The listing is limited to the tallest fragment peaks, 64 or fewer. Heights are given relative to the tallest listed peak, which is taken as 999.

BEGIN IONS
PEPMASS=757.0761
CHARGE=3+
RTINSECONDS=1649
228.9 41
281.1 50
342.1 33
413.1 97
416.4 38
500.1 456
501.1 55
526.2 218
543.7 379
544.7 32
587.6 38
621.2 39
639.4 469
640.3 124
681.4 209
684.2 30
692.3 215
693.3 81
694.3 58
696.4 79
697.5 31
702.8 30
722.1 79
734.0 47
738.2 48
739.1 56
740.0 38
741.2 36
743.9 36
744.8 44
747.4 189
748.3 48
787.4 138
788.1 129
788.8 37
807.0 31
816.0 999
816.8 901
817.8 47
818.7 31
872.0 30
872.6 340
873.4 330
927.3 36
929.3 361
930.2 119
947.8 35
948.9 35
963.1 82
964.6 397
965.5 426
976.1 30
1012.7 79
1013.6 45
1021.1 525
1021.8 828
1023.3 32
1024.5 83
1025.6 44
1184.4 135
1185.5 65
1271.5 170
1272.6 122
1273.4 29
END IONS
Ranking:
- DIIAILGMDELSPEDKLAVAR - 99%
Mods: none
Monoisotopic mass: 2268.2035 Da
Precursor mass error: +1.3 ppm
Matched intensity: 47%
Backbone bonds with an ion: 10 of 20
Neutral mass: 2268.206 Da
Residues the ladder does not order: D1-I2, M8-L11, P13-L17, V19-R21
Ion assignments: 543.7 -> y10²⁺, 787.4 -> y14²⁺, 816.0 -> y15²⁺ +G, 872.6 -> y16²⁺ +L, 929.3 -> y17²⁺ +I, 964.6 -> y18²⁺ +A, 1021.1 -> y19²⁺ +I, 228.9 -> b2 +DI, 342.1 -> b3 +I, 413.1 -> b4 +A, 526.2 -> b5 +I, 696.4 -> b7 +LG, 1184.4 -> b11, 1271.5 -> b12 +S, 927.3 -> b17²⁺, 963.1 -> b18²⁺ +A, 639.4 -> b6 or y6-H2O, 697.5 -> b7 13C, 1185.5 -> b11 13C, 1272.6 -> b12 13C

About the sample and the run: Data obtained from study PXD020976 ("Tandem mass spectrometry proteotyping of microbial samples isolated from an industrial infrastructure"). The peptides result from digestion with trypsin. The instrument in this experiment was LTQ Orbitrap. Low-resolution MS/MS; allow 0.5 m/z on fragment masses.